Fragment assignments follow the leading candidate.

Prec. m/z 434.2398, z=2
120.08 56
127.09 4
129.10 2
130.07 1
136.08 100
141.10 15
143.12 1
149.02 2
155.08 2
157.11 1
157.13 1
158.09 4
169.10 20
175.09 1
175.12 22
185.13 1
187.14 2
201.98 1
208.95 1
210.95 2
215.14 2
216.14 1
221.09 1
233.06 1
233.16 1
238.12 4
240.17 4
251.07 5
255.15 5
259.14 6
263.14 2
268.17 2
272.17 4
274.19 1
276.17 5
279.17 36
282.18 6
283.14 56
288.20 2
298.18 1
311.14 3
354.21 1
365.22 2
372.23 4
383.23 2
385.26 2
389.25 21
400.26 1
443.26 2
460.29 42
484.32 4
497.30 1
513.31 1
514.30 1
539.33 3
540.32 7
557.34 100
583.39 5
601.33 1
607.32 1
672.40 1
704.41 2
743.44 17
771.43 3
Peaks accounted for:
175.12 → y1 +R
276.17 → y2 +T
389.25 → y3 +L
460.29 → y4 +A
557.34 → y5 +P
279.17 → y5 2+
704.41 → y6 +F
311.14 → b2 +YF
157.11 → y1-H2O
158.09 → y1-NH3
259.14 → y2-NH3
372.23 → y3-NH3
443.26 → y4-NH3
539.33 → y5-H2O
540.32 → y5-NH3
283.14 → a2
141.10 → PA-CO internal
157.13 → AL-CO internal
169.10 → PA internal
185.13 → AL internal
187.14 → LT-CO internal
215.14 → LT internal
282.18 → PAL internal
383.23 → PALT internal
120.08 → immonium F
136.08 → immonium Y
Peptide: YFPALTR
How sure: very high
Modifications: none; Elemental formula: C42H62N10O10; Theoretical neutral mass: 866.4650 Da; Precursor mass error: +0.0 ppm; Backbone bonds with an ion: 6 of 6; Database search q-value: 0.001; Protein match: Dynamin GTPase (PTSG_03662, F2U685); Species: Salpingoeca rosetta; Precursor neutral mass: 866.465 Da; Order taken from the database: none

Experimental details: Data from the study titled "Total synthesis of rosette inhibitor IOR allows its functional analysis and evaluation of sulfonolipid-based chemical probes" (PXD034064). Proteins were digested with trypsin.